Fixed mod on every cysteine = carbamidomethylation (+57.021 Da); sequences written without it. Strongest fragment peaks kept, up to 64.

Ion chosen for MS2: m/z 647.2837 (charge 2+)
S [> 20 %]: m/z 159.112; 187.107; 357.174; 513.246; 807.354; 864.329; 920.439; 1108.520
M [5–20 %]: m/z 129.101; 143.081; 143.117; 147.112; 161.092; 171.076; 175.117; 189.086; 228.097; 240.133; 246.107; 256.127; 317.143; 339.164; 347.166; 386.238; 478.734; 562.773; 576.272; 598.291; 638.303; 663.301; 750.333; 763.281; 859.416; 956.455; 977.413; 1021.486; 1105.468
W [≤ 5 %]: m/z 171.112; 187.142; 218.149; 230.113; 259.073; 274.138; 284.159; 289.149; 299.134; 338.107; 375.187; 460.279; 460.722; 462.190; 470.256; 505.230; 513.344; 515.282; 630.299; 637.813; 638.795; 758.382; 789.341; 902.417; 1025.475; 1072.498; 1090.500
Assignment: STGALTDADDGDR
Reliability: 99%
Precursor mass error: +3.7 ppm
Explained intensity: 23%
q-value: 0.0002
Source protein: WD repeat-containing protein fzy-1 (fzy-1, Q09373)
Taxon: Caenorhabditis elegans
Observed mass: 1292.553 Da
Order not shown by the fragments: S1-T2, D7-D9, G11-D12
Peak annotations: 161.09 (a2); 171.08 (b2-H2O); 175.12 (y1); 189.09 (b2); 228.10 (b3-H2O); 230.11 (int TGA); 246.11 (b3); 289.15 (a4); 299.13 (b4-H2O); 317.14 (b4); 347.17 (y3); 462.19 (y4); 763.28 (y7); 864.33 (y8); 977.41 (y9); 1105.47 (y11)

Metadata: The sample originates from Caenorhabditis elegans. Digestion of the proteins employed trypsin. Instrument = Orbitrap Exploris 480; fragmentation = HCD.